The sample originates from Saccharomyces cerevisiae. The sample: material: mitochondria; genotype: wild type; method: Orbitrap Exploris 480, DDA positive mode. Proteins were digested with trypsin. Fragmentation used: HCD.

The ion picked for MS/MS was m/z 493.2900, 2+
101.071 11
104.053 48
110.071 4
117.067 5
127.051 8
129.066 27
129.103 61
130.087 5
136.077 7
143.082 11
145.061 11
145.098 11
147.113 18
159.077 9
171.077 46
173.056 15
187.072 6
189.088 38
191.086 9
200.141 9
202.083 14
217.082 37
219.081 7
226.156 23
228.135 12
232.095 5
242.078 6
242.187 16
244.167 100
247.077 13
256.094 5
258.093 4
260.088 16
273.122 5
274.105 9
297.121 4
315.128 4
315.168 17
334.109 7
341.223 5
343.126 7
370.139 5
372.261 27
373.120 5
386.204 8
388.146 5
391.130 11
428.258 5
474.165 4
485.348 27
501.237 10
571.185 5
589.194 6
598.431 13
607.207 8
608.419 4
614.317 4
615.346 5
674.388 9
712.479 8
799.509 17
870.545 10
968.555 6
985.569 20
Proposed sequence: DASNILKPK (99%)
Mods: none
Formula: C43H76N12O14
Theoretical neutral mass: 984.5604 Da
Source protein: Heat shock protein 78, mitochondrial (HSP78, P33416)
Location: 231-239
Neutral mass: 984.565 Da
Peptide ends: one end was not made by the enzyme
Order taken from the database: none
Assignments:
ion	m/z
y1-H2O+	129.103
y1-NH3+	130.087
y1+	147.113
a2+	159.077
b2+	187.072
y2-H2O+	226.156
y2+	244.167
b3-H2O+	256.094
int. ASN	273.122
b3+	274.105
int. SNI	315.168
b4-H2O+	370.139
y3+	372.261
int. ASNI	386.204
b4+	388.146
y4+	485.348
b5+	501.237
y5+	598.431
b6+	614.317
y6+	712.479
y7+	799.509
y8+	870.545
prec+	985.569